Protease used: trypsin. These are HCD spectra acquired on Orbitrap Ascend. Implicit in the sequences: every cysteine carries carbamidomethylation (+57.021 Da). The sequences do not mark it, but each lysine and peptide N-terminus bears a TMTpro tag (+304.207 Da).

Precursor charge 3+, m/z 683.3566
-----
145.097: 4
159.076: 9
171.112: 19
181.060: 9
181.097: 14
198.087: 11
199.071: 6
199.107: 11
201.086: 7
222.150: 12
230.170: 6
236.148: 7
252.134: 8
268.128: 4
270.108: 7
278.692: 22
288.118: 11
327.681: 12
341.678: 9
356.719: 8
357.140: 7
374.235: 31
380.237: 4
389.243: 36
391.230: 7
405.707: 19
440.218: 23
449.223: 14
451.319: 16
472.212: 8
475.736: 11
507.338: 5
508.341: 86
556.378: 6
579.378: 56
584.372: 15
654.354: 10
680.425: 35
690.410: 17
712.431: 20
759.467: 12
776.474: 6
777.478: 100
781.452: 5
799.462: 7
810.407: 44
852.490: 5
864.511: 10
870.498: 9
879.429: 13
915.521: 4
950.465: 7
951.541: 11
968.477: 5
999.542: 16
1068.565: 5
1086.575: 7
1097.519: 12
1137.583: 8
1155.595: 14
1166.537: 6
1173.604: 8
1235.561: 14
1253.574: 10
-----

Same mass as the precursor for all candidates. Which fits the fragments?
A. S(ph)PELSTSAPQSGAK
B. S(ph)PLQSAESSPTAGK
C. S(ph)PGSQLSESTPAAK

Select B (S(ph)PLQSAESSPTAGK). Number of matched b and y ions: 3 for A, 12 for B and 2 for C.

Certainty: 0.99
Peaks accounted for:
ion	m/z
int. SA	159.08
int. PT-CO	171.11
int. PT-H2O	181.10
int. PT	199.11
int. AE	201.09
int. SAE-H2O	270.11
int. SAE	288.12
y_5-H2O^2+	380.24
y_5^2+	389.24
y_1	451.32
b_1	472.21
y_2	508.34
y_3	579.38
b_3-H3PO4	584.37
a_3	654.35
y_4	680.43
b_4-H3PO4	712.43
y_5-H2O	759.47
y_5	777.48
b_5-H3PO4	799.46
b_4	810.41
y_6	864.51
b_6-H3PO4	870.50
b_5-H2O	879.43
b_6-H2O	950.47
y_7	951.54
b_6	968.48
b_7-H3PO4	999.54
b_8-H3PO4	1086.58
b_7	1097.52
b_8-H2O	1166.54
b_9-H3PO4	1173.60
b_9-H2O	1253.57